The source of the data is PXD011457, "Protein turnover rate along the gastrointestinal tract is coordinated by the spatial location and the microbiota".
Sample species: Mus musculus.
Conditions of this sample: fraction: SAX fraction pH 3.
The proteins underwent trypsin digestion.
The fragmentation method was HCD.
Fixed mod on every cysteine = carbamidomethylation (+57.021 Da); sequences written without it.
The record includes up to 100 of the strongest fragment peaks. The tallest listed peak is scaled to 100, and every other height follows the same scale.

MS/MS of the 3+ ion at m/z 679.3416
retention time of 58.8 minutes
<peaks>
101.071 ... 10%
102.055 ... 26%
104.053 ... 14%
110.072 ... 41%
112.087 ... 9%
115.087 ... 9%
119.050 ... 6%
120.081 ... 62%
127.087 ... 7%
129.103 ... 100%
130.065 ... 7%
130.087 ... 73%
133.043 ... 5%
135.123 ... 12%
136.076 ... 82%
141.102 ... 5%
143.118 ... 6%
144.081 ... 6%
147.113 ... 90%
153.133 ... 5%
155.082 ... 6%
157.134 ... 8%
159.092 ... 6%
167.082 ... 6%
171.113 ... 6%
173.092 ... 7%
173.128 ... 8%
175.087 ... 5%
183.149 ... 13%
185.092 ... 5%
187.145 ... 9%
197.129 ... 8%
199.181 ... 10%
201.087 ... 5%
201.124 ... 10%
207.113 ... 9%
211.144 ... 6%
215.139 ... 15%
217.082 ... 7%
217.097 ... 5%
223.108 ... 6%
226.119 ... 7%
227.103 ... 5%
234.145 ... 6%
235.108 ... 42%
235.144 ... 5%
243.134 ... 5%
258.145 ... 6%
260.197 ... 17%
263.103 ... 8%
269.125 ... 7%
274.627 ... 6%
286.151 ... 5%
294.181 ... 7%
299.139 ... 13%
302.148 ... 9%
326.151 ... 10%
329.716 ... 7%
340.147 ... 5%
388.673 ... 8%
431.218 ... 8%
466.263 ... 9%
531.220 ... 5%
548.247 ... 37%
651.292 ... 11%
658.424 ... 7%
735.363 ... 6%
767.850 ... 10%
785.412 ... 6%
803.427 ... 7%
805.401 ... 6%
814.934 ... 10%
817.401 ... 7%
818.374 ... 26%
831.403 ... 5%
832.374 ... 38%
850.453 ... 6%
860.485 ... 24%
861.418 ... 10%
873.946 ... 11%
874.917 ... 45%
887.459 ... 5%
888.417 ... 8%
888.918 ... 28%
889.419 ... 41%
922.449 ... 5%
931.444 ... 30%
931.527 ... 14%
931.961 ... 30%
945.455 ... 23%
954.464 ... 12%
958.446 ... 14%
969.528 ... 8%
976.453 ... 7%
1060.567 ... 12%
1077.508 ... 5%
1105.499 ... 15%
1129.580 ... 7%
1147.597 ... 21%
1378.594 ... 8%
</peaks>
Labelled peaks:
- 147.113: y1
- 260.197: y2
- 187.145: y3²⁺
- 658.424: y5
- 329.716: y5²⁺
- 860.485: y7
- 931.527: y8
- 466.263: y8²⁺
- 1060.567: y9
- 1147.597: y10
- 887.459: y15²⁺
- 263.103: b2
- 548.247: b4
- 274.627: b4²⁺
- 340.147: b5²⁺
- 388.673: b6²⁺
- 889.419: b7
- 976.453: b8
- 1105.499: b9
- 1378.594: b12
- 767.850: b13²⁺
- 832.374: b14²⁺
- 888.918: b15²⁺
- 945.455: b16²⁺
- 129.103: y1-H2O
- 130.087: y1-NH3
- 1129.580: y10-H2O
- 531.220: b4-NH3
- 958.446: b8-H2O
- 235.108: a2
- 1077.508: a9
- 173.092: internal-EA-CO
- 173.128: internal-LS-CO
- 183.149: internal-PL-CO
- 201.087: internal-EA
- 201.124: internal-LS
- 211.144: internal-PL
- 215.139: internal-EL-CO
- 217.082: internal-SE
- 243.134: internal-EL
- 286.151: internal-ER
- 102.055: immonium E
- 104.053: immonium M
- 112.087: immonium R-NH3
- 120.081: immonium F
Peptide: DFERMPLSEASDRELLK (very high)
Elemental formula: C87H142N24O30S
Calculated mass: 2035.0044 Da
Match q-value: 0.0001
From protein: Ribosome-releasing factor 2, mitochondrial (Gfm2, Q8R2Q4)
Position in protein: 255-271
Organism: Mus musculus
Neutral mass: 2035.003 Da
Order taken from the database: D1-F2, E3-R4, S11-D12